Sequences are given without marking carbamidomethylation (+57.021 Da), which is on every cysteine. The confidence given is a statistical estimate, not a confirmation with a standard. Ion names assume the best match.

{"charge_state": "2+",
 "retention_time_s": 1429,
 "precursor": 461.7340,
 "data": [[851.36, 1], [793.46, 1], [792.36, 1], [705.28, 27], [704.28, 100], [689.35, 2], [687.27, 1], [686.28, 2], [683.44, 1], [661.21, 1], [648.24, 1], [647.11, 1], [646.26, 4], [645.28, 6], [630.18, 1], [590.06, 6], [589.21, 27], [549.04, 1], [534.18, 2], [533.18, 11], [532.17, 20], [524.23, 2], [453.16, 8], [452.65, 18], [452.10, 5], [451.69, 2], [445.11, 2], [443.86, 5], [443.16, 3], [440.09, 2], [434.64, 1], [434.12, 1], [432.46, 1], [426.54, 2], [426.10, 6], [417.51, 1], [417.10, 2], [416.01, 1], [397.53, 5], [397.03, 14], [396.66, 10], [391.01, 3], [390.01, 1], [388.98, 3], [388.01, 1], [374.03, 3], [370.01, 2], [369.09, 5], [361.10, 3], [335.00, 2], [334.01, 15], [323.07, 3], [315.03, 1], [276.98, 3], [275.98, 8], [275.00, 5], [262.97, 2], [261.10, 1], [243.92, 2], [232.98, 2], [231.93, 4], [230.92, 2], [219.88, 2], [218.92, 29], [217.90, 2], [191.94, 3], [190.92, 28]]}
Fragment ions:
mz,ion
275.00,y3
532.17,y6
589.21,y7
704.28,y8
426.10,y9^2
218.92,b2
334.01,b3
391.01,b4
443.16,y5-H2O
190.92,a2
452.65,precursor-H2O^2
590.06,y7+i
Best candidate: AFDGASVGAK [99%]
Mods: none
Formula: C40H63N11O14
Theoretical neutral mass: 921.4556 Da
Mass error: -2.3 ppm
Explained intensity: 58%
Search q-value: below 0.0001
Order not shown by the fragments: A5-V7, G8-K10

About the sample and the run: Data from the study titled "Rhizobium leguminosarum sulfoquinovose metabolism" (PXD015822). Species of origin: Rhizobium cf. leguminosarum. The sample: material: whole cell lysate; treatment: sulfoquinovose. Digested with trypsin. Recorded with CID fragmentation (instrument: LTQ Orbitrap Elite). Fragment tolerance: 0.5 m/z.